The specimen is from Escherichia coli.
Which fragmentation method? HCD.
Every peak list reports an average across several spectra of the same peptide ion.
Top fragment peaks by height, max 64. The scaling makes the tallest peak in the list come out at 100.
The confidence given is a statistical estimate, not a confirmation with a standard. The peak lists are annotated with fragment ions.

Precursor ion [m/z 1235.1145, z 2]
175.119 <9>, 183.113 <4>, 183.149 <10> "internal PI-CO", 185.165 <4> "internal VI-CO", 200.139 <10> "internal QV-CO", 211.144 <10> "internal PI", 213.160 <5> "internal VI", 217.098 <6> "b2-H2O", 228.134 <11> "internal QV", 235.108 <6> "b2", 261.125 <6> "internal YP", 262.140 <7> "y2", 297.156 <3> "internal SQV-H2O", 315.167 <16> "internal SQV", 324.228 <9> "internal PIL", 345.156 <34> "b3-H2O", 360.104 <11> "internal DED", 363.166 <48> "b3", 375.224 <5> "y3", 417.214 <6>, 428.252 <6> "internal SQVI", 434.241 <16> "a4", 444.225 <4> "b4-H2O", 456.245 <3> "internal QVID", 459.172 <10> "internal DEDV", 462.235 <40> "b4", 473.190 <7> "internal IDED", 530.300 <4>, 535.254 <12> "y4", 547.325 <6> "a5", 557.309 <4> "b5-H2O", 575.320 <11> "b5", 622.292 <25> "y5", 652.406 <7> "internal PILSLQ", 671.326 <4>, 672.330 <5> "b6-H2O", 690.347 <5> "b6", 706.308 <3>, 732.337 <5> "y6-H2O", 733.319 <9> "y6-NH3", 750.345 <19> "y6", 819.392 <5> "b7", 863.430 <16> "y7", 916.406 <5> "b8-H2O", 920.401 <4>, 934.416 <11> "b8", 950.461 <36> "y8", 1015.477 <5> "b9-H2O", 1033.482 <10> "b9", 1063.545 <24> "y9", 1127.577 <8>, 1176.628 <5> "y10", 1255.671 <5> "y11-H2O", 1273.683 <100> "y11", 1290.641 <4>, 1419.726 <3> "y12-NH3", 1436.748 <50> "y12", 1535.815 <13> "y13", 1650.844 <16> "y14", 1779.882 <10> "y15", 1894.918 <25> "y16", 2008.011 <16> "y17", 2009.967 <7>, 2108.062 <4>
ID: FSQVIDEDVYPILSLQSC(+57.02)LDK
Confidence in the match: 99%
Mods: carbamidomethylation on C18
Chemical formula: C110H173N25O37S
Calculated mass: 2468.2145 Da
Explained intensity: 93%
Backbone bonds with an ion: 18 of 20
Order not fixed by the main ion series: F1-S2, D20-K21